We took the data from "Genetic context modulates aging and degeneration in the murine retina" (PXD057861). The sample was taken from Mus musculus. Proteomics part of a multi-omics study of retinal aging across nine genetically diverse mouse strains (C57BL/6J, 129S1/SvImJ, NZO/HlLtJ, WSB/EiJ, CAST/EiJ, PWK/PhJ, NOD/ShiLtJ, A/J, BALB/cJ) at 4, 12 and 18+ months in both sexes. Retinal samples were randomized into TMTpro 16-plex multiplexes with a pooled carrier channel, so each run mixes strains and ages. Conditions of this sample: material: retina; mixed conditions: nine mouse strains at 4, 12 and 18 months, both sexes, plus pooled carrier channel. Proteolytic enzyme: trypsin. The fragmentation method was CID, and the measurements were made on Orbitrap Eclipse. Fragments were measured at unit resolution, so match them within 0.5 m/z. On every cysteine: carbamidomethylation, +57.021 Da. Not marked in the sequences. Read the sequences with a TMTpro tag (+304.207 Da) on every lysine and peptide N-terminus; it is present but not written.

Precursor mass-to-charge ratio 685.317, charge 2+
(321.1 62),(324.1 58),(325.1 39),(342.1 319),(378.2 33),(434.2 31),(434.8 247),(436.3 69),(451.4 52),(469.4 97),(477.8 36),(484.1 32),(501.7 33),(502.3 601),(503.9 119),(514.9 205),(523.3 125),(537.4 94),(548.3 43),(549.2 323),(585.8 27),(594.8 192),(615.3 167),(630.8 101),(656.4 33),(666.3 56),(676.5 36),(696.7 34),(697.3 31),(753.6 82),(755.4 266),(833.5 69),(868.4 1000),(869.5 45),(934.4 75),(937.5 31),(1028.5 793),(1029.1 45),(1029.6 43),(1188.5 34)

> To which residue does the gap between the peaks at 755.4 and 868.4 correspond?
Gap 113.0: leucine or isoleucine (L/I), residue mass 113.1.

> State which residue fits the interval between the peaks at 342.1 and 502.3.
For a gap of 160.2, the match is cysteine (C) with carbamidomethylation, with residue mass 160.0.

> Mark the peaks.
342.1 [y2] | 502.3 [y3] | 615.3 [y4] | 833.5 [y6] | 934.4 [y7] | 436.3 [b1] | 537.4 [b2] | 755.4 [b4] | 868.4 [b5] | 1028.5 [b6] | 1188.5 [b7] | 324.1 [y2-18] | 484.1 [y3-18] | 666.3 [b3-18] | 656.4 [a3] | 676.5 [parent-18^2] | 869.5 [b5 13C]

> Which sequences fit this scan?
MTFALCCY - near certain, 99%

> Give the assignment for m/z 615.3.
The peak at m/z 615.3 belongs to y4, i.e. the last 4 residues (LCCY), charge 1+.

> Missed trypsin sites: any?
No.

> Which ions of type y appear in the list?
y2, y3, y4, y6 and y7.

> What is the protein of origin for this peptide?
Mitochondrial pyruvate carrier 1 (Mpc1, P63030), residues 55 to 62.